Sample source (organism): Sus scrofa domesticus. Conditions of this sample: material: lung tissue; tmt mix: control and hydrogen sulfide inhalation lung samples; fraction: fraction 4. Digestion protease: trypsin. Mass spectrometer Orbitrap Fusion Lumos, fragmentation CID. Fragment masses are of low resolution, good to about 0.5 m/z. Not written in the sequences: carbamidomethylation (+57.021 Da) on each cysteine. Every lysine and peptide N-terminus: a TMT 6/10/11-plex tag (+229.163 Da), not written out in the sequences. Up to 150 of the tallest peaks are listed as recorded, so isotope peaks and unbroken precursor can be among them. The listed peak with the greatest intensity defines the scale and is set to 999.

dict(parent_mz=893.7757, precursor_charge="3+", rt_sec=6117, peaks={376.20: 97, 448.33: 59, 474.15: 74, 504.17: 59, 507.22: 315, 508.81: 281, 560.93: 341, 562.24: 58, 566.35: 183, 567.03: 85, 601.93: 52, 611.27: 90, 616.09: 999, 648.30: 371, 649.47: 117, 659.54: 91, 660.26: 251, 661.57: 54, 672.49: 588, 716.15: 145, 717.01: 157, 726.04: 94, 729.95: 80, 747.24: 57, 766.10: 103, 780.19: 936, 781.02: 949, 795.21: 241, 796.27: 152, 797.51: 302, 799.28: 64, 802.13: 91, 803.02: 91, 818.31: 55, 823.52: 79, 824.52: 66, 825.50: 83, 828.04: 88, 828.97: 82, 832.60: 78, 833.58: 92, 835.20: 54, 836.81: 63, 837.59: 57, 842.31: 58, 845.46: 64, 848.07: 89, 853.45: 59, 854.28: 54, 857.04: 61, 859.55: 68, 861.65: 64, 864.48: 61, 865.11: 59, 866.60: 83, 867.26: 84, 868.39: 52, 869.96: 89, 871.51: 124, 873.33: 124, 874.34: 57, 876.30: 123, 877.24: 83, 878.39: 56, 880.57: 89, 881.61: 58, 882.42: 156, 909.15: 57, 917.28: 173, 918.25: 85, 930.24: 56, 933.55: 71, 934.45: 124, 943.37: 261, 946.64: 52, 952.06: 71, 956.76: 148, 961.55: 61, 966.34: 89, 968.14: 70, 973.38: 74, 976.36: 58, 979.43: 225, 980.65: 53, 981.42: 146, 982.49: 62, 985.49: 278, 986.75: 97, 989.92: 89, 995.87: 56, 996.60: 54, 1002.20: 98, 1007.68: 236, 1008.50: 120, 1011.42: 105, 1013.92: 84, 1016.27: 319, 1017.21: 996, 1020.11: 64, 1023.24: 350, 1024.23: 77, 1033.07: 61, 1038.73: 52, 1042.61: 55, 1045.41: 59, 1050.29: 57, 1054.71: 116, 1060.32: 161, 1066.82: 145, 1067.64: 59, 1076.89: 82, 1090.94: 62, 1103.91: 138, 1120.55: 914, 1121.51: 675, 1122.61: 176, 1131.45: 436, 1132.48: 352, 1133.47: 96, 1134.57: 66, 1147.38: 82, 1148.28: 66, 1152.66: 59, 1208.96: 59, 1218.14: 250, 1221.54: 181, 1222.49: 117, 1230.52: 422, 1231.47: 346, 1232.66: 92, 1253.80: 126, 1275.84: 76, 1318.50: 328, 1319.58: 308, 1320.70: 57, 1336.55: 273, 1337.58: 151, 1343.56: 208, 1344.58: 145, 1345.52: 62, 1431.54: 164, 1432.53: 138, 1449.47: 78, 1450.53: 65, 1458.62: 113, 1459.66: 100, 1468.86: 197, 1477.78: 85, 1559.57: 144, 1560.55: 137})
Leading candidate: WAEWDVDVLDTPDLFSSEVAR
Probability: 0.99
Alternatives: none
Chemical formula: C119[13C]4H180N27[15N]O39
Calculated mass: 2678.3067 Da
Mass error: -0.5 ppm
Explained intensity: 40%
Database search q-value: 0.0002
Observed mass: 2678.305 Da
Ions assigned:
474.15 y4
560.93 y10^2+
611.27 y11^2+
616.09 b3
648.30 y6
649.47 y6 isotope
672.49 b9^2+
729.95 b10^2+
780.19 b11^2+
795.21 y7
796.27 y7 isotope
802.13 b4
917.28 b5
918.25 b5 isotope
1016.27 b15^2+ or b6
1023.24 y9
1024.23 y9 isotope
1120.55 y10
1121.51 y10 isotope
1131.45 b7
1221.54 y11
1222.49 y11 isotope
1230.52 b8
1231.47 b8 isotope
1336.55 y12
1337.58 y12 isotope
1343.56 b9
1344.58 b9 isotope
1458.62 b10
1459.66 b10 isotope
1559.57 b11
1560.55 b11 isotope